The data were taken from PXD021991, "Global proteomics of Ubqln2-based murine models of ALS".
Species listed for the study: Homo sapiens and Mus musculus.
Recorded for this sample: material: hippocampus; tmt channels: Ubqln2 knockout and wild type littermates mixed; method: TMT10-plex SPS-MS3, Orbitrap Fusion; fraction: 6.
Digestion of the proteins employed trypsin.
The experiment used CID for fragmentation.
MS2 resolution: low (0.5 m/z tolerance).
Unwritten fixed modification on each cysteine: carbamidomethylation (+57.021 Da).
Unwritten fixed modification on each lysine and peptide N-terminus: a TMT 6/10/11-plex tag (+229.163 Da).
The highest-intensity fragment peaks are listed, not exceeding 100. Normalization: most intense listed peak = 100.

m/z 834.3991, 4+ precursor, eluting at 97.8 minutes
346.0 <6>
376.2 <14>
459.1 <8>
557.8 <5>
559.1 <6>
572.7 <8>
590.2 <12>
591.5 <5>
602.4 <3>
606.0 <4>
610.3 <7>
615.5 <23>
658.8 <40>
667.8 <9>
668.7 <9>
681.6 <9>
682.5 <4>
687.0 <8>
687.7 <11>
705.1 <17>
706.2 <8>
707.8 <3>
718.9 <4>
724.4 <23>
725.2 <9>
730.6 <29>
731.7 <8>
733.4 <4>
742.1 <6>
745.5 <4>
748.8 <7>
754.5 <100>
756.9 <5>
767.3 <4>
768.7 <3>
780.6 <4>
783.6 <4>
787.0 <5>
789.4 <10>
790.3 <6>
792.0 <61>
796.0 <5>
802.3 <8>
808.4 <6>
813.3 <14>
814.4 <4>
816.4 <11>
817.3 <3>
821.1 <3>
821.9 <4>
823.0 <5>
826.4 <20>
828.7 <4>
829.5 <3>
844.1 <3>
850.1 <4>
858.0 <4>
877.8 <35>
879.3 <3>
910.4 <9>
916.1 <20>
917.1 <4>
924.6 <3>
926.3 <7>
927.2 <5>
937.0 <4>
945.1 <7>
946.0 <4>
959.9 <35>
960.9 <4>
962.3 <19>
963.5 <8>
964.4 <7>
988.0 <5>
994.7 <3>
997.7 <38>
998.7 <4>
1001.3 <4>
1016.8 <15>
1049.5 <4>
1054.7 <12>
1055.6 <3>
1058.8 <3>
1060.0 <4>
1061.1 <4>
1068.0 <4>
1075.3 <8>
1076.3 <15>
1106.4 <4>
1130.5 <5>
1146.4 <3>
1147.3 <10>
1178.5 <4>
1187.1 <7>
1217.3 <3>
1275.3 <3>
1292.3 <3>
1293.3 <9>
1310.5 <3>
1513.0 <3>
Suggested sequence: LTDTSKDDENHEESEALQEDMLGNR (prob. 0.99)
Molecular formula: C130[13C]8H222N36[15N]2O55S
Error: +0.0 ppm
Intensity explained: 51%
Backbone bonds with an ion: 10 of 24
Observed mass: 3333.567 Da
Fragment annotation: 346.0 is y3, 459.1 is y4, 590.2 is y5, 705.1 is y6, 962.3 is y8, 1075.3 is y9, 1146.4 is y10, 879.3 is y15++, 559.1 is b3, 789.4 is b10++, 615.5 is b12+++, 730.6 is b15+++, 1130.5 is b16++, 754.5 is b16+++, 1187.1 is b17++, 792.0 is b17+++, 877.8 is b19+++, 916.1 is b20+++, 959.9 is b21+++, 816.4 is y7-H2O, 658.8 is b13+++ or b8-H2O++, 667.8 is b8++ or y17+++, 681.6 is y12++ or b14-H2O+++, 706.2 is y6 iso1, 963.5 is y8 iso1